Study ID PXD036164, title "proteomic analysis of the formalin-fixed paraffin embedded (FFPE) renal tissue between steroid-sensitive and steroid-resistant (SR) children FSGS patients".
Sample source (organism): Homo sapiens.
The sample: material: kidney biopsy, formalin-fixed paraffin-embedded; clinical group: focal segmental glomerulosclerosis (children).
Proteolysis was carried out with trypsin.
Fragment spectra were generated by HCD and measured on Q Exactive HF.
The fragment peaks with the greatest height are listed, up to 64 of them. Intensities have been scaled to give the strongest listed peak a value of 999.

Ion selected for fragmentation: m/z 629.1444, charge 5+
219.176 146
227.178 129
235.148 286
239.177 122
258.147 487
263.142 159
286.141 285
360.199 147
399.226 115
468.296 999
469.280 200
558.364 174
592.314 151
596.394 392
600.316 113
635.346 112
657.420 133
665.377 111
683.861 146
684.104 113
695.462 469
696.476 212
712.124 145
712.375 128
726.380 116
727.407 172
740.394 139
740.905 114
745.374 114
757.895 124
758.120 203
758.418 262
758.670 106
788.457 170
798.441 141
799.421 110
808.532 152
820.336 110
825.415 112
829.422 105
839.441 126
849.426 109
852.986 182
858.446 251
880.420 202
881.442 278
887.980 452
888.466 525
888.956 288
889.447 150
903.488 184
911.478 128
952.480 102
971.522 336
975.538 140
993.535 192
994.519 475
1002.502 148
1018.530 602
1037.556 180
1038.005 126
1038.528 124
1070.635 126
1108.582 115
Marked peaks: 468.296 (y4), 592.314 (y15 3+), 596.394 (y5), 695.462 (y6), 808.532 (y7), 839.441 (y14 2+), 849.426 (b22 3+), 1070.635 (y9)
Peptide matches:
  IAILHENFTTVKPEDAYEDFIVKPPVR: 90%
PTMs: none
Monoisotopic mass: 3140.6546 Da
Precursor error: +9.8 ppm
Explained intensity: 19%
From protein: Cytoplasmic dynein 1 light intermediate chain 2 (DYNC1LI2, O43237)
Protein's organism: Homo sapiens
Neutral mass: 3140.686 Da